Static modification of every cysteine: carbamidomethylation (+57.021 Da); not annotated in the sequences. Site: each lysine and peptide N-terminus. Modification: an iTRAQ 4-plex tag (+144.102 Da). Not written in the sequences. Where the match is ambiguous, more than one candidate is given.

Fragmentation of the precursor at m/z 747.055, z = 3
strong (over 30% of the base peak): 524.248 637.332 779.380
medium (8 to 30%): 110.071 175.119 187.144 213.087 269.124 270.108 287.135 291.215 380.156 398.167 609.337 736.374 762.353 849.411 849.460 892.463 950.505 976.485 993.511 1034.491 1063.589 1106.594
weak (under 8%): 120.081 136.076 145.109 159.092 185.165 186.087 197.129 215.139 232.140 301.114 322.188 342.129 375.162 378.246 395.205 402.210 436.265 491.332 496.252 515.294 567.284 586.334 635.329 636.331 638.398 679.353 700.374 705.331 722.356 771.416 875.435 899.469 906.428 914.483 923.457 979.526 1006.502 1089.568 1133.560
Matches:
1) SYELPDGQVITIGNER[Deamidated]FR	75%
2) SYELPDGQVITIGN[Deamidated]ERFR	15%
The doubt is over which residue is modified.
Neutral mass: 2238.143 Da
Peak labels (best match): 120.081 F immonium | 136.076 Y immonium | 145.109 whole tag | 175.119 y1 | 186.087 int(GQ) | 187.144 int(IT-CO) | 197.129 int(IT-H2O) | 213.087 int(PD) | 215.139 int(IT) | 232.140 b1 | 269.124 int(ER[Deamidated]-H2O) | 270.108 int(PDG) | 287.135 int(ER[Deamidated]) | 301.114 int(DGQ) | 322.188 y2 | 395.205 b2 | 398.167 int(PDGQ) | 496.252 a3 | 524.248 b3 | 609.337 a4 | 637.332 b4 | 705.331 y5-NH3 | 722.356 y5 | 762.353 y6-NH3 | 779.380 y6 | 849.411 b6 | 849.460 y15-H2O++ | 875.435 y7-NH3 | 892.463 y7 | 906.428 b7 | 976.485 y8-NH3 | 993.511 y8 | 1006.502 a8 | 1034.491 b8 | 1089.568 y9-NH3 | 1106.594 y9 | 1133.560 b9

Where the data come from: Species of origin: Mus musculus. Recorded for this sample: material: sperm; itraq mix: Cmtm4 knockout and wild type. Proteins were subjected to digestion with trypsin. MS/MS acquired on Q Exactive.